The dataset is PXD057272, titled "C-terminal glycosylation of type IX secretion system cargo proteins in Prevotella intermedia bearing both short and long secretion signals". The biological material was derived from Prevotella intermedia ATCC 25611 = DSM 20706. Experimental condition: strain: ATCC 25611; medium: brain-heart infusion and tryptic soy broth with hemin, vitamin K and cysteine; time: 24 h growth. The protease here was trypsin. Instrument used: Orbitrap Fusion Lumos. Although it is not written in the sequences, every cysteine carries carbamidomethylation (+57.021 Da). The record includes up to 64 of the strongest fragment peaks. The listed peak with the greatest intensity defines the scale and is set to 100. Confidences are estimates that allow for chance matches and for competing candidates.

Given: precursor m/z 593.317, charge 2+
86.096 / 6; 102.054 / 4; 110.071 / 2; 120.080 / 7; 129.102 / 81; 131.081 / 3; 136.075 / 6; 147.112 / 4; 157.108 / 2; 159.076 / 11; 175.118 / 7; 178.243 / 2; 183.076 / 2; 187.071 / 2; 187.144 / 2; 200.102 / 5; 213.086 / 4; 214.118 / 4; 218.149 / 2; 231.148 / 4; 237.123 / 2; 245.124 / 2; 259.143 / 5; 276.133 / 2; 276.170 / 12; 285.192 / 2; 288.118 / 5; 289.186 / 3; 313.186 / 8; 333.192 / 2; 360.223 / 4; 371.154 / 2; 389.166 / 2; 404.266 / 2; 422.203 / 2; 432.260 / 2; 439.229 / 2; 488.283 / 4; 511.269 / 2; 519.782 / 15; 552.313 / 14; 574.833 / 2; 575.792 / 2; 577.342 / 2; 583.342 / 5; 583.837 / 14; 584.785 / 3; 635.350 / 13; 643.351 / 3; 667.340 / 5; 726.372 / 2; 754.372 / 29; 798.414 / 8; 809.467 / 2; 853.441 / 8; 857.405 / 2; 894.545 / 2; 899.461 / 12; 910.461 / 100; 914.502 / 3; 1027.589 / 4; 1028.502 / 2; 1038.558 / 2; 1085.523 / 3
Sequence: FKGVSDITYR
Estimated confidence: 0.99
Also possible: none
Chemical formula: C54H84N14O16 | Bond coverage: 8 of 9 | Neutral mass: 1184.619 Da | Stretches of unproven order: T8-Y9
Assigned peaks: L/I immonium at 86.096, F immonium at 120.080, Y immonium at 136.075, y1-H2O+ at 157.108, y1+ at 175.118, b2-NH3+ at 259.143, b2+ at 276.170, internal KGV at 285.192, b3+ at 333.192, a4+ at 404.266, y3-NH3+ at 422.203, b4+ at 432.260, y3+ at 439.229, y9-NH3++ at 511.269, y9++ at 519.782, y4+ at 552.313, y5+ at 667.340, y6+ at 754.372, y7+ at 853.441, y8+ at 910.461, y9+ at 1038.558
Probably co-isolated: TGETYFQAAAK, charge 2, m/z 593.79; its peaks: y1+ at 147.112, b2+ at 159.076, y2+ at 218.149, b3+ at 288.118, y3+ at 289.186, y4+ at 360.223, b4+ at 389.166, y5+ at 488.283, y6+ at 635.350, y7+ at 798.414, y8+ at 899.461, y9+ at 1028.502, y10+ at 1085.523